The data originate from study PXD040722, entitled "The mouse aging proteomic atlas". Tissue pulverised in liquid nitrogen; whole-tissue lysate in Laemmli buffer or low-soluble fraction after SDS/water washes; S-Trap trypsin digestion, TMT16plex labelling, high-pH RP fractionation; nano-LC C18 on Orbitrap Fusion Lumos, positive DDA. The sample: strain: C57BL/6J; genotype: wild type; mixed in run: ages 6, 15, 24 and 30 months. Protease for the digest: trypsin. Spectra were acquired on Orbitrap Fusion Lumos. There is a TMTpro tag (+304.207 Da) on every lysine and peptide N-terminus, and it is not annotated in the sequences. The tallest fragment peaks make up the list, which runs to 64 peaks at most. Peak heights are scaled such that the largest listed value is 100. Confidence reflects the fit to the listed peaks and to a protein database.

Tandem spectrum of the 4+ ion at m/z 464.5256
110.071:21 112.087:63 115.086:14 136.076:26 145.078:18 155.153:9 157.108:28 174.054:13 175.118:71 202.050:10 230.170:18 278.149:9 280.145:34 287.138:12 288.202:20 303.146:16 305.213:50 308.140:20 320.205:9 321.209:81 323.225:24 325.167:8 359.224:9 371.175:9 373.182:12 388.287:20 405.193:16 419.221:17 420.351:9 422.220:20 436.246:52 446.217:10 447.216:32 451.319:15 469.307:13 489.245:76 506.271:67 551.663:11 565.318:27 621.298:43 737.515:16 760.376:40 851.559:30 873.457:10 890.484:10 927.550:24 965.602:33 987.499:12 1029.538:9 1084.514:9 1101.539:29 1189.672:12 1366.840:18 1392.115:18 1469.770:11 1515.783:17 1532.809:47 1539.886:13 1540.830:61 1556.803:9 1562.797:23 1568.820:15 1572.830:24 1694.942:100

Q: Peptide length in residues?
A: 9 residues long.

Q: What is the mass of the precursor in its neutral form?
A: 1854.073 Da, calculated as (m/z − 1.00728) × 4.

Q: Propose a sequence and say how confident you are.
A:
1. KNNLRDW[+31.9898]LR | 90%

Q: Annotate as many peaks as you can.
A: Imm-R-NH3 = 112.087, y1-H2O = 157.108, y1 = 175.118, y2 = 288.202, tag ion = 305.213, y3-NH3 = 489.245, y3 = 506.271, y4 = 621.298, b1 = 737.515, y5-NH3 = 760.376, b2 = 851.559, y6-NH3 = 873.457, y6 = 890.484, b3 = 965.602, y7-NH3 = 987.499, y8-NH3 = 1101.539

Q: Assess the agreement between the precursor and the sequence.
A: Error in ppm: +0.6 (calculated m/z 464.5253).